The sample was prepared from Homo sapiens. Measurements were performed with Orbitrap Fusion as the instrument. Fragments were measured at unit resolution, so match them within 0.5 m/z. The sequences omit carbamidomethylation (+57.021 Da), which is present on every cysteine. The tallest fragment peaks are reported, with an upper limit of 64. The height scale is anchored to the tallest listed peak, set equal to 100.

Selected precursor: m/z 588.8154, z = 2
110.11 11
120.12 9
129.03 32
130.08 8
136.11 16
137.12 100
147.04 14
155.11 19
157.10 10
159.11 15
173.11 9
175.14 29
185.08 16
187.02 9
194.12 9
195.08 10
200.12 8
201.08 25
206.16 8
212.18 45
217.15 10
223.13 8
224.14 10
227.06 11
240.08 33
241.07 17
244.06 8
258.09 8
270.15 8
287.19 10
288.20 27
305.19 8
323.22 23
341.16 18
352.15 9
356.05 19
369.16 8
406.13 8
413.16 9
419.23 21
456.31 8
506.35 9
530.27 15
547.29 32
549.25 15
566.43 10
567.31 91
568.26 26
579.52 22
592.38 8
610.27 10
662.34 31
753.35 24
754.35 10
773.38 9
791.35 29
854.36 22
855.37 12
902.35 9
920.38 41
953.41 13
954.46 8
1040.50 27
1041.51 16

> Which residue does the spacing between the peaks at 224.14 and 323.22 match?
For a gap of 99.08, the match is valine (V), with residue mass 99.07.

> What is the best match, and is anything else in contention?
K[Label:13C(6)15N(2)]SVTWPEEGK[Label:13C(6)15N(2)]
ID confidence: near certain, 99%
Lower-ranked matches: -

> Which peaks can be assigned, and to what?
137.12: y1-H2O; 155.11: y1; 159.11: immonium W; 194.12: y2-H2O; 195.08: y2-NH3; 206.16: b2-H2O; 212.18: y2; 224.14: b2; 305.19: b3-H2O; 323.22: b3; 341.16: y3; 406.13: b4-H2O; 549.25: y5-H2O; 567.31: y5; 568.26: y5 iso1; 592.38: b5-H2O; 610.27: b5; 753.35: y6; 754.35: y6 iso1; 854.36: y7; 855.37: y7 iso1; 953.41: y8; 954.46: y8 iso1; 1040.50: y9; 1041.51: y9 iso1

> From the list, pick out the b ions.
b2, b3 and b5.

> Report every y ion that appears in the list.
y1, y2, y3, y5, y6, y7, y8 and y9.